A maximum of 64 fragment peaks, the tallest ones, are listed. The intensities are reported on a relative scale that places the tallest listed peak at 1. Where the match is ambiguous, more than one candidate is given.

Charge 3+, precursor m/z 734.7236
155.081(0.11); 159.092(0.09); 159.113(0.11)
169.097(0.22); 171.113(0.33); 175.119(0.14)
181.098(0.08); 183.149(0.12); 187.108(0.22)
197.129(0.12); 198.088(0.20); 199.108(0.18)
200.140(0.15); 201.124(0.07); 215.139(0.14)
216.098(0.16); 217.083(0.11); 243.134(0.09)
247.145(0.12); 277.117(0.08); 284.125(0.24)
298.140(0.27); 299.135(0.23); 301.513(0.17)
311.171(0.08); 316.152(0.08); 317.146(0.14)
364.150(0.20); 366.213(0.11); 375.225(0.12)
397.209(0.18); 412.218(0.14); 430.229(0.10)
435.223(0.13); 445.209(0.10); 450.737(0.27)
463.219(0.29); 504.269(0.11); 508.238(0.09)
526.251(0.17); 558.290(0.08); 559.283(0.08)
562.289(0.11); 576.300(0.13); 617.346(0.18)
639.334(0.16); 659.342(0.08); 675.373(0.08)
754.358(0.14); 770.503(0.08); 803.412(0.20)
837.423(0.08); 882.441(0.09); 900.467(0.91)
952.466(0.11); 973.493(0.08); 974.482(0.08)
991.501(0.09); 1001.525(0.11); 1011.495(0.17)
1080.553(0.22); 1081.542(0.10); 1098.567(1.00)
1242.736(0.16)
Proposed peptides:
#1 VSEFVLTNTLPTPGELELDK	confident
Molecular formula: C99H160N22O34 | Error: +1.0 ppm | Explained intensity: 78% | Cleavages seen: 13 of 19 | From protein: Ribose-phosphate pyrophosphokinase (prs, A0ABY6I6D7) | Position in protein: 275-294 | Organism: Streptomyces peucetius | Neutral mass: 2201.149 Da | Residues the ladder does not order: V1-S2, T7-T9, G14-E15, L18-K20
Ions assigned: [(1098.567, "y10+"), (900.467, "y8+"), (171.113, "int. PT-CO"), (463.219, "b4+"), (298.140, "b3-H2O+"), (450.737, "y8++"), (284.125, "int. PGE"), (299.135, "int. TNT-H2O"), (169.097, "b2-H2O+"), (1080.553, "y10-H2O+"), (187.108, "b2+"), (364.150, "int. SEF"), (803.412, "y7+"), (198.088, "int. TN-H2O"), (617.346, "y5+"), (397.209, "int. PGEL"), (199.108, "int. PT"), (526.251, "int. PGELE"), (216.098, "int. TN"), (639.334, "int. PGELEL"), (317.146, "int. TNT"), (215.139, "int. LT"), (435.223, "a4+"), (247.145, "int. FV"), (197.129, "int. LT-H2O"), (375.225, "y3+"), (504.269, "y4+"), (217.083, "int. SE"), (562.289, "b5+"), (155.081, "int. PG"), (159.113, "a2+"), (1001.525, "y9+"), (1081.542, "y10-NH3+"), (445.209, "b4-H2O+"), (430.229, "int. LTNT"), (243.134, "int. EL"), (991.501, "b9+"), (181.098, "int. PT-H2O"), (973.493, "b9-H2O+"), (675.373, "b6+"), (974.482, "b9-NH3+"), (316.152, "b3+"), (277.117, "int. EF")]

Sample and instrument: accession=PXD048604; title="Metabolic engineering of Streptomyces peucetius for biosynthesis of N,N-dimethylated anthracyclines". The specimen is from Streptomyces peucetius subsp. caesius. Proteins were cut into peptides with trypsin. Peptides were fragmented with HCD and the spectra were recorded on Q Exactive HF.